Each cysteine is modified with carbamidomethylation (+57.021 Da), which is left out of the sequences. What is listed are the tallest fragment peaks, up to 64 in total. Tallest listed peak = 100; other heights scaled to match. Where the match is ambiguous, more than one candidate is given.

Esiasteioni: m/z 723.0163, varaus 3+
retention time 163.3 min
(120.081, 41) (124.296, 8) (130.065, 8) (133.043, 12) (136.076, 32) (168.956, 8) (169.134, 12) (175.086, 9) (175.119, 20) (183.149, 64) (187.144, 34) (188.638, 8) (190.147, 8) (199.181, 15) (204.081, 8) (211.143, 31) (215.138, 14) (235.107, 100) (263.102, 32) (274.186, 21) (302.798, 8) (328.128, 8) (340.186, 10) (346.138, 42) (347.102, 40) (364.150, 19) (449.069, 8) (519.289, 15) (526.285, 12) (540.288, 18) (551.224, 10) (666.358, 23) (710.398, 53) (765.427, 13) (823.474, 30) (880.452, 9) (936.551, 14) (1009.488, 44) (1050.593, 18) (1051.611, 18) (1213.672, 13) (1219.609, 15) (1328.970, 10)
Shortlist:
1) DFTLCADMYNLLGIHEVR - firm
Calculated monoisotopic mass: 2166.0238 Da
Bonds covered: 10 of 17
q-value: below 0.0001
Protein's organism: Proteus mirabilis
Precursor neutral mass: 2166.027 Da
Ions assigned: F immonium 120.081 | C(cam) immonium 133.043 | Y immonium 136.076 | y1 175.119 | int(TL-CO) 187.144 | int(TL) 215.138 | a2 235.107 | b2 263.102 | y2 274.186 | b3-H2O 346.138 | int(CAD) 347.102 | b3 364.150 | y4 540.288 | y6 710.398 | y7 823.474 | y8 936.551 | y9 1050.593 | y10 1213.672

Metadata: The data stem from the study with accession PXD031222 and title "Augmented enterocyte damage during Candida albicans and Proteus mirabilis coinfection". Organisms in this study: Candida albicans and Proteus mirabilis HI4320. Sample details: strain: HI4320; medium: KBM cell culture medium; treatment: none (unconditioned medium); time: 5 h. Protein cleavage by trypsin. Instrument of acquisition: Q Exactive HF.